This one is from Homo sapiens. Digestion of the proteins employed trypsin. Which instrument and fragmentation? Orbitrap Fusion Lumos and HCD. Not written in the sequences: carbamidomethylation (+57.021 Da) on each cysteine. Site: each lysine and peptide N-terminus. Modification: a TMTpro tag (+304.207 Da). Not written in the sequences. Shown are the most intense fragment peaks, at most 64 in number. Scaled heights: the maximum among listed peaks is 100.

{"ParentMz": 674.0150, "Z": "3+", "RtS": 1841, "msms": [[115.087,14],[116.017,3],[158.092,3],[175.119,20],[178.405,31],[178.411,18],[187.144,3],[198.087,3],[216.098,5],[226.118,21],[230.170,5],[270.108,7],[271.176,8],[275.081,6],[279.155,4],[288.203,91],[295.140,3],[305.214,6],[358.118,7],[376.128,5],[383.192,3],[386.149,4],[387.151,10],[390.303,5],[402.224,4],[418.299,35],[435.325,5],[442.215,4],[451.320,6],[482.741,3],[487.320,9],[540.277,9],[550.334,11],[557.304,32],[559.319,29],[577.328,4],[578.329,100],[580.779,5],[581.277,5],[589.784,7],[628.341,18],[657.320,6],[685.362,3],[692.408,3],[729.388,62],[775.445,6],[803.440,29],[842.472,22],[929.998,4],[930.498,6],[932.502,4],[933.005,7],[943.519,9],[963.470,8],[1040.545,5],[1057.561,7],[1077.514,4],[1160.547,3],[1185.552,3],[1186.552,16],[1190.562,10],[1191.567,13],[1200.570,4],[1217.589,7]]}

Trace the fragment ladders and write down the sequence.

The precursor sits at m/z 674.0150 with charge 3+, so the neutral mass is 2019.023 Da.

Here is the y series, read from the C-terminus and starting from water plus a proton (19.018):
y1 175.119: +156.101 = R
y2 288.203: +113.084 = L/I
y? 557.304: +269.101 = a gap (residues unknown)
y? 628.341: +71.037 = A
y? 729.388: +101.047 = T
y? 842.472: +113.084 = L/I
y? 943.519: +101.047 = T
y? 1057.561: +114.042 = N
y? 1217.589: +160.028 = C(+57.02)
From the last y ion to the intact peptide (MH+): 802.44 = a gap (residues unknown)

In the b series, reading runs from the N-terminus and begins at a proton (1.007):
b1 418.299: +417.292 = L/I with the terminal +304.21
b2 578.329: +160.030 = C(+57.02)
b4 803.440: +225.111 = tentatively P + Q, order unknown
b5 963.470: +160.030 = C(+57.02)
b6 1077.514: +114.044 = N

Result: LC<gap 225.111>CNTLTA<gap 269.101>LR, incomplete where a mass is shown. Mass does not tell L from I, so L stands for either.

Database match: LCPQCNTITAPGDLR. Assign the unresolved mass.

225.111 = PQ (calculated 225.111)
269.101 = PGD (calculated 269.101)
Total: 2019.020 Da calculated, 2019.023 Da from the precursor.

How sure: 99%
Peak identities: 175.119 (y(1)+ +R), 288.203 (y(2)+ +L), 557.304 (y(5)+ +PGD), 279.155 (y(5)++), 628.341 (y(6)+ +A), 729.388 (y(7)+ +T), 842.472 (y(8)+ +I), 943.519 (y(9)+ +T), 1057.561 (y(10)+ +N), 1217.589 (y(11)+ +C), 418.299 (b(1)+ +L), 578.329 (b(2)+ +C), 803.440 (b(4)+ +PQ), 963.470 (b(5)+ +C), 1077.514 (b(6)+ +N), 158.092 (y(1)-NH3+), 271.176 (y(2)-NH3+), 540.277 (y(5)-NH3+), 1040.545 (y(10)-NH3+), 1200.570 (y(11)-NH3+), 1160.547 (b(7)-H2O+), 390.303 (a(1)+), 550.334 (a(2)+), 775.445 (a(4)+), 198.087 (internal NT-H2O), 216.098 (internal NT), 226.118 (internal PQ), 270.108 (internal PGD), 275.081 (internal CN), 358.118 (internal CNT-H2O), 376.128 (internal CNT), 383.192 (internal PGDL), 386.149 (internal CPQ), 305.214 (cleaved tag)